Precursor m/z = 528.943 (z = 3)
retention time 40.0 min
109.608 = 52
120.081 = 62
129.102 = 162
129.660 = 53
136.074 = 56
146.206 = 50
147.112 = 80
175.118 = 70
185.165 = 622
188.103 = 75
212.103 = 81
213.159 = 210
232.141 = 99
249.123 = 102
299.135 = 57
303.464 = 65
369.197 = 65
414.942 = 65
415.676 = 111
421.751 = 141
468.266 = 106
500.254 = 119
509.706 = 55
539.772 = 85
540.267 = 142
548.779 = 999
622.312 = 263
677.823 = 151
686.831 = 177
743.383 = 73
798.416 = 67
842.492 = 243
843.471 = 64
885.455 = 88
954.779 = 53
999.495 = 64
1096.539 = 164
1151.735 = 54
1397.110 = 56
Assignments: [(175.118, "y1 +R"), (232.141, "y2 +G"), (369.197, "y3 +H"), (468.266, "y4 +V"), (798.416, "y7 +SKD"), (885.455, "y8 +S"), (999.495, "y9 +N"), (500.254, "y9^2"), (1096.539, "y10 +P"), (548.779, "y10^2"), (622.312, "y11^2 +F"), (686.831, "y12^2 +E"), (743.383, "y13^2 +I"), (213.159, "b2 +VI"), (539.772, "y10-H2O^2"), (540.267, "y10-NH3^2"), (677.823, "y12-H2O^2"), (185.165, "a2"), (212.103, "internal PN"), (299.135, "internal PNS"), (120.081, "immonium F")]
Leading candidate: VIEFPNSSKDVHGR
Estimated probability: 99%
Formula: C69H109N21O22; Calculated monoisotopic mass: 1583.8056 Da; Matched intensity: 71%; Bonds covered: 11 of 13; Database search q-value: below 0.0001; Protein match: Inosine-5'-monophosphate dehydrogenase (guaB, A0ABM5M3C1); Species: Bacillus atrophaeus; Precursor neutral mass: 1583.807 Da; Residues whose order the peaks leave open: S8-D10

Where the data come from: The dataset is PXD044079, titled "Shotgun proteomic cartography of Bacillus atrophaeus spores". The material is from Bacillus atrophaeus ATCC 9372. The sample: strain: ATCC 9372; material: spores; extract: SDS-PAGE single band, trypsin digest. Protein digestion was performed with trypsin. The experiment used Q Exactive HF as its mass spectrometer.